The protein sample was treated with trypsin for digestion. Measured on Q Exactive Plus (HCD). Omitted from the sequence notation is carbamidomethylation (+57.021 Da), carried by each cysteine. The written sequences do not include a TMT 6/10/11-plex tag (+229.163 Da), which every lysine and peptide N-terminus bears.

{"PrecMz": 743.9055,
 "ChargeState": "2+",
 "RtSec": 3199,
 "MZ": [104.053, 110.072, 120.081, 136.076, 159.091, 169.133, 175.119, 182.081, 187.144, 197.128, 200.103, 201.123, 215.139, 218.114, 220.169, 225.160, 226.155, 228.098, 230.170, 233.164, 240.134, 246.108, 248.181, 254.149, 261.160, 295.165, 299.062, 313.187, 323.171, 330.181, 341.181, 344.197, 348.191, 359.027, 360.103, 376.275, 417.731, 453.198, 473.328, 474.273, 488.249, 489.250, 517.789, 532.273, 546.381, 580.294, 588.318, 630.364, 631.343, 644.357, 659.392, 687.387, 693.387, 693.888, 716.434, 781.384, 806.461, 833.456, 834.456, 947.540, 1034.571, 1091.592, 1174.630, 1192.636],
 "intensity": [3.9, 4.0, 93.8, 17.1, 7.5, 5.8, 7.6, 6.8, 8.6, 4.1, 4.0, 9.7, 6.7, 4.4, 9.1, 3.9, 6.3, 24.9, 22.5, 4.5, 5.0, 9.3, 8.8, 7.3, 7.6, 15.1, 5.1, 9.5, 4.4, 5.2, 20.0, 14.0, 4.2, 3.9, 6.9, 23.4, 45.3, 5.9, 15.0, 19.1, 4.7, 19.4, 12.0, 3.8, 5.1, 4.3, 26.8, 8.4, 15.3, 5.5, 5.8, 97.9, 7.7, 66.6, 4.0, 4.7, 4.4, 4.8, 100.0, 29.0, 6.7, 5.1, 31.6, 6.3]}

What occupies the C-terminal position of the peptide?
Tyrosine, symbol Y.

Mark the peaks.
182.081 is y1, 295.165 is y2, 489.250 is b3, 588.318 is b4, 687.387 is b5, 834.456 is b6, 947.540 is b7, 1034.571 is b8, 1091.592 is b9, 1192.636 is b10, 1174.630 is b10-H2O, 659.392 is a5, 806.461 is a6, 187.144 is int TI-CO, 197.128 is int TI-H2O, 201.123 is int LS, 215.139 is int TI, 228.098 is int SGT-H2O, 233.164 is int FL-CO, 246.108 is int SGT, 261.160 is int FL, 330.181 is int FLS-H2O, 348.191 is int FLS, 120.081 is Imm-F, 136.076 is Imm-Y, 230.170 is whole tag

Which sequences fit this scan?
1. SGDVVFLSGTIY 99%

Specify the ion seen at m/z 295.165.
That peak, m/z 295.165, is y2: the last 2 residues (IY), charge 1+.

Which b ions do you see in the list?
b3, b4, b5, b6, b7, b8, b9 and b10.

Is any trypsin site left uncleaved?
None.